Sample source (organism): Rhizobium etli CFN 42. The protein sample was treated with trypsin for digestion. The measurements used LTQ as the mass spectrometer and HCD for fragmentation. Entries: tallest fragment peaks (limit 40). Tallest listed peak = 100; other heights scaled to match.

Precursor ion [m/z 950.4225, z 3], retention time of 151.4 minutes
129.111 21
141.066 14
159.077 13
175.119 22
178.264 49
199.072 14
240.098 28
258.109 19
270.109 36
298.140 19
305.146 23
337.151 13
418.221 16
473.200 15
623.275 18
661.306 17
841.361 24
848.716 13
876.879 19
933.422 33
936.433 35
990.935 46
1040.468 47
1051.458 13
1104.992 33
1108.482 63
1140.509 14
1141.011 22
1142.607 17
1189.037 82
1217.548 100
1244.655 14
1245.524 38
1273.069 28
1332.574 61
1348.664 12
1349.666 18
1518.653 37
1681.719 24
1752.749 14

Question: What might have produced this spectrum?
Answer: ASEQGPAEVDLAYWSHGDQFGGEGWR [firm, 99%]

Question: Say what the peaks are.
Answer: 175.12 y1; 418.22 y3; 661.31 y6; 936.43 y8; 1051.46 y9; 1108.48 y10; 623.28 y11(2+); 1332.57 y12; 1518.65 y13; 1681.72 y14; 841.36 y14(2+); 1752.75 y15; 876.88 y15(2+); 933.42 y16(2+); 990.94 y17(2+); 1040.47 y18(2+); 1104.99 y19(2+); 1140.51 y20(2+); 1189.04 y21(2+); 1217.55 y22(2+); 159.08 b2; 473.20 b5; 1273.07 y23-NH3(2+); 141.07 b2-H2O; 270.11 b3-H2O; 240.10 internal EQ-H2O; 258.11 internal EQ; 298.14 internal PAE; 1141.01 y20(2+) isotope

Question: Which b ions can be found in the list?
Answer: b2 and b5.

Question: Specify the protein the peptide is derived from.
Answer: Hypothetical conserved protein (RHE_PE00105, Q2K0A0), residues 26 to 51.

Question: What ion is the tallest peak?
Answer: It is y22(2+) at m/z 1217.548: the last 22 residues (GPAEVDLAYWSHGDQFGGEGWR), charge 2+.